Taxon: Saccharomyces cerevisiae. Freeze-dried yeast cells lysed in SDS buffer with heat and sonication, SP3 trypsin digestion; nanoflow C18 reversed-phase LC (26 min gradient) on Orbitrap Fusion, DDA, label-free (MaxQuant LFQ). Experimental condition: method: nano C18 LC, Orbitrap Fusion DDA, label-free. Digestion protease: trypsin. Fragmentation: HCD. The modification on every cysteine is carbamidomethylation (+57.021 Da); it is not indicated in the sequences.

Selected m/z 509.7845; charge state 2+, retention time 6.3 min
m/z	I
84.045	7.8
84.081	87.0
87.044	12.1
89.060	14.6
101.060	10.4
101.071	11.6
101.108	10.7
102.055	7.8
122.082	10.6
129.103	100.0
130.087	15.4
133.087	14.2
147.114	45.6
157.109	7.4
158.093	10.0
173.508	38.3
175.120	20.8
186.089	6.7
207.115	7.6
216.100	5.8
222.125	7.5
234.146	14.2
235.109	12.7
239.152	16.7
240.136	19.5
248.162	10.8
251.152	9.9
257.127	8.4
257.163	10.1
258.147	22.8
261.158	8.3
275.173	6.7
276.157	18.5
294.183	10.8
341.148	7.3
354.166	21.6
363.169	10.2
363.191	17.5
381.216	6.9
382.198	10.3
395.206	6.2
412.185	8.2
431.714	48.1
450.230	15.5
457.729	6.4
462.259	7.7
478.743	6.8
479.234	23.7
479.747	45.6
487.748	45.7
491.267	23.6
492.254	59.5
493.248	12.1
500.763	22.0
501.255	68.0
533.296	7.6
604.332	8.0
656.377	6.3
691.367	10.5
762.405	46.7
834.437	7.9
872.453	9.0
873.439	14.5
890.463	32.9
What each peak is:
mz,ion
129.103,y(1)-H2O
84.081,immonium K-NH3
762.405,y(8)
147.114,y(1)
890.463,y(9)
258.147,y(2)-H2O
240.136,b(2)-NH3
276.157,y(2)
363.191,y(3)
239.152,b(2)-H2O
130.087,y(1)-NH3
873.439,y(9)-NH3
101.071,immonium Q
101.108,a(1)
691.367,y(7)
257.163,b(2)
872.453,b(9)
604.332,y(6)
102.055,immonium E
84.045,immonium E-H2O
462.259,y(4)
533.296,y(5)
656.377,b(7)
Best match: KQASAAVSEK
Conf.: 99%
Modified residues: none
Chemical formula: C42H75N13O16
Share of listed intensity explained: 43%
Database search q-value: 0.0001
Measured neutral mass: 1017.554 Da
Stretches of unproven order: none